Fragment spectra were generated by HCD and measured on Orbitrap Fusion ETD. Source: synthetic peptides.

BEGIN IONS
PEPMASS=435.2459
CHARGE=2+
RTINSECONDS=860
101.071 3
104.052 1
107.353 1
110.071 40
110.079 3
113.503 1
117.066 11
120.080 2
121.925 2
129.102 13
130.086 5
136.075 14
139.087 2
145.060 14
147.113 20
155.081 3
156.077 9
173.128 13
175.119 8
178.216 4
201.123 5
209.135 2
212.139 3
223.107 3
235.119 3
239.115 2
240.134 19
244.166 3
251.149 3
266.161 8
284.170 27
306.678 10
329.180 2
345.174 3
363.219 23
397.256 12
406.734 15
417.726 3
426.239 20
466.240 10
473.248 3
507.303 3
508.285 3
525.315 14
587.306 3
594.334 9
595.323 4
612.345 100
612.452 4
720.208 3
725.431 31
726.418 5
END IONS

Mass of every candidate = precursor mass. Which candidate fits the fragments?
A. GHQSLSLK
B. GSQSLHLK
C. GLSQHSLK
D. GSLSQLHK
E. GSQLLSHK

GSLSQLHK, choice D.

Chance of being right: 0.99
Peaks accounted for: 147.113 (y(1)), 284.170 (y(2)), 397.256 (y(3)), 525.315 (y(4)), 612.345 (y(5)), 306.678 (y(5)^2+), 725.431 (y(6)), 363.219 (y(6)^2+), 406.734 (y(7)^2+), 145.060 (b(2)), 345.174 (b(4)), 129.102 (y(1)-18), 130.086 (y(1)-17), 266.161 (y(2)-18), 507.303 (y(4)-18), 508.285 (y(4)-17), 594.334 (y(5)-18), 595.323 (y(5)-17), 240.134 (b(3)-18), 117.066 (a(2)), 426.239 (precursor-18^2+), 173.128 (internal-SL-28), 201.123 (internal-SL), 251.149 (internal-LH), 329.180 (internal-LSQ), 466.240 (internal-SQLH), 101.071 (immonium Q), 110.071 (immonium H)